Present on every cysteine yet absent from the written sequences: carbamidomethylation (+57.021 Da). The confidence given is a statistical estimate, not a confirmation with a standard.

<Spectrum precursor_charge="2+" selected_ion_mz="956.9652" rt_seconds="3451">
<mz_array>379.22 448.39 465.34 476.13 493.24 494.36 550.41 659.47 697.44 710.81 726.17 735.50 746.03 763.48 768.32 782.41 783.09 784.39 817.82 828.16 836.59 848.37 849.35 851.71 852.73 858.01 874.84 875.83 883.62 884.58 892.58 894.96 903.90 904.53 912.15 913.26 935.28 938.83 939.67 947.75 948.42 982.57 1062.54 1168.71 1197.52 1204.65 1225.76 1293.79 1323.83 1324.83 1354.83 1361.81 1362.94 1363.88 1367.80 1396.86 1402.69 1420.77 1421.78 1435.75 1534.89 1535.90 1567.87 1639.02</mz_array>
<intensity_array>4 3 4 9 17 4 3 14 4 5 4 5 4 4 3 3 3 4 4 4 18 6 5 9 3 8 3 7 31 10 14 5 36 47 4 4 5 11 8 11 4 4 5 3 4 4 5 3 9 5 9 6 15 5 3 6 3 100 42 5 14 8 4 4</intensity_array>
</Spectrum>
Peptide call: AGLHNPPMEDAAYTNIAK (0.99)
Mods: none | Molecular formula: C83H129N23O27S | Calculated monoisotopic mass: 1911.9149 Da | Precursor error: +0.5 ppm | Cleavages seen: 8 of 17 | Protein match: Acyl-CoA dehydrogenase-related protein (NWMN_2186, A0A0H3KA00) | Protein positions: 288-305 | Organism: Staphylococcus aureus | Measured neutral mass: 1911.916 Da | Residues the ladder does not order: A1-L3, P7-E9, T14-K18
Labelled peaks: 851.71 = y8, 1323.83 = y12, 1420.77 = y13 +P, 1534.89 = y14 +N, 836.59 = y15^2 +H, 379.22 = b4, 493.24 = b5 +N, 947.75 = b9, 1062.54 = b10 +D, 1204.65 = b12 +AA, 1367.80 = b13 +Y, 763.48 = y7-NH3, 1402.69 = y13-H2O, 465.34 = a5, 659.47 = a7, 494.36 = b5+i, 852.73 = y8+i, 1324.83 = y12+i, 1421.78 = y13+i, 1535.90 = y14+i

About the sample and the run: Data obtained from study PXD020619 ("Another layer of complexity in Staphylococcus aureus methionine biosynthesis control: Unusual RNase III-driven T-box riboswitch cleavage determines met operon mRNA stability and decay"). The material is from Staphylococcus aureus subsp. aureus str. Newman. Conditions of this sample: strain: Newman; material: cells; medium: chemically defined medium without methionine; treatment: methionine addition after methionine deprivation; dose: 10 mM methionine; time: 240 min after methionine addition; method: Orbitrap Elite, label-free. Protease for the digest: trypsin. The experiment used CID for fragmentation. MS2 resolution: low (0.5 m/z tolerance).